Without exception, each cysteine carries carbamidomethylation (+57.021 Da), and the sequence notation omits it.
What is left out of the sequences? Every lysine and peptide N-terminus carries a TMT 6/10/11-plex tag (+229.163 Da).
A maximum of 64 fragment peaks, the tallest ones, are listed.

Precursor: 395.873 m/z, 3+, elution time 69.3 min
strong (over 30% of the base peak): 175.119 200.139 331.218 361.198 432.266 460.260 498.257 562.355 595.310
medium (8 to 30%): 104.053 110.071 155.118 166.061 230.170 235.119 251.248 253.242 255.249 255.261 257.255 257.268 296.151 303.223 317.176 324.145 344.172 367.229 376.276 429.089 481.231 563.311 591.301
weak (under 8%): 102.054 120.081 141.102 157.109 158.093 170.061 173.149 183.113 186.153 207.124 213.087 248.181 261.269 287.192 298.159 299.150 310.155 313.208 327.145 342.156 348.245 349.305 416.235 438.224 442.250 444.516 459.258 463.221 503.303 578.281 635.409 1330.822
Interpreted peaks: 175.119 is y1 +R; 361.198 is y2 +W; 498.257 is y3 +H; 595.310 is y4 +P; 298.159 is y4++; 331.218 is b1 +T; 460.260 is b2 +E; 591.301 is b3 +M; 157.109 is y1-H2O; 158.093 is y1-NH3; 344.172 is y2-NH3; 481.231 is y3-NH3; 578.281 is y4-NH3; 442.250 is b2-H2O; 303.223 is a1; 432.266 is a2; 563.311 is a3; 207.124 is int. PH-CO; 235.119 is int. PH; 296.151 is int. HW-CO; 324.145 is int. HW; 102.054 is imm. E; 104.053 is imm. M; 110.071 is imm. H; 230.170 is cleaved tag
Likeliest peptide: TEMPHWR, confident, 99%
Modifications: only the fixed ones
Chemical formula: C50[13C]4H81N14[15N]O13S
Calculated monoisotopic mass: 1184.5964 Da
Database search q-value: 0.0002
Observed mass: 1184.597 Da
Order not shown by the fragments: none

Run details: The specimen is from Cyprinodon variegatus. Proteins were proteolysed with trypsin. Acquired on LTQ Orbitrap Elite.